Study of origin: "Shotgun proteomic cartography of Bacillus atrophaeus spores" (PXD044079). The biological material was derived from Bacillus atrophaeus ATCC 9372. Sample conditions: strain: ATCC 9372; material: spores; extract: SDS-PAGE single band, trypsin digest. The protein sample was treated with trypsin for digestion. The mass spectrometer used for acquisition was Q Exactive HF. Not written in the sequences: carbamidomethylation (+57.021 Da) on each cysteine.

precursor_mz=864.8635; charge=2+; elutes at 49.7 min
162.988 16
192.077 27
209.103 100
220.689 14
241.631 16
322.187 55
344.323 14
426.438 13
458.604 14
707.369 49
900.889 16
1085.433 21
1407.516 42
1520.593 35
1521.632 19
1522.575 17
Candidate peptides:
  AHLYCDFNSDETEK [tentative]
Observed mass: 1727.712 Da
Assignments: 209.103 b2, 322.187 b3, 1407.516 y11, 1520.593 y12